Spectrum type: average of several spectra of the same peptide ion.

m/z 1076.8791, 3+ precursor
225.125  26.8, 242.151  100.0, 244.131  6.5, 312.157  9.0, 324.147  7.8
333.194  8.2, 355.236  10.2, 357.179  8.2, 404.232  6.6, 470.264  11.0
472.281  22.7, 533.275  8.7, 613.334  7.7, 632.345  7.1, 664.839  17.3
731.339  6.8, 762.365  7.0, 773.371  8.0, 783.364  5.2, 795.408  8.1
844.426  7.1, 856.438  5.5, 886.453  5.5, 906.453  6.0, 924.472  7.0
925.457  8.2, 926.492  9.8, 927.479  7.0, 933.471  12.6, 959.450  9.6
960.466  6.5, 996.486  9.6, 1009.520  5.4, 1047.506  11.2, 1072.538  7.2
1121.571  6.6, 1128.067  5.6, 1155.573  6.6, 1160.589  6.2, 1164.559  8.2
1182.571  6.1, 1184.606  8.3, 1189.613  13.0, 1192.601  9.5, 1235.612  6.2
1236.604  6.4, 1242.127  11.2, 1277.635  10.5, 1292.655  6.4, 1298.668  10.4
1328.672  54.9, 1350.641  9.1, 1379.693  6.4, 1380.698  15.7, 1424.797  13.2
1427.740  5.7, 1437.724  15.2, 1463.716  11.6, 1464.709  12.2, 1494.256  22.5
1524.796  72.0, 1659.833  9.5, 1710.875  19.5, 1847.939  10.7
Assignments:
b2 242.151
y13 1524.796
y11 1328.672
b2-NH3 225.125
y24++ 1494.256
y14 1710.875
y11++ 664.839
y20++ 1242.127
y8 1047.506
b4 470.264
y15 1847.939
y21++ 1298.668
b3 355.236
y4 533.275
y19++ 1184.606
y2 333.194
internal QLD 357.179
y6 795.408
internal HW 324.147
y5 632.345
y15++ 924.472
y3 404.232
y9 1160.589
y12 1427.740
y18++ 1128.067
Matches:
1. LQLDYIDLYLMHWPVPAIDHYVEAWK (very strong)
Theoretical neutral mass: 3227.6154 Da
Cleavages seen: 19 of 25
Source protein: Methylglyoxal reductase DkgA (dkgA, Q46857)
Position in protein: 96-121
Protein's organism: Escherichia coli
Order taken from the database: L1-Q2, Y9-M11, P16-A17, D19-H20, W25-K26

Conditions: Source organism: Escherichia coli. Acquired with HCD fragmentation.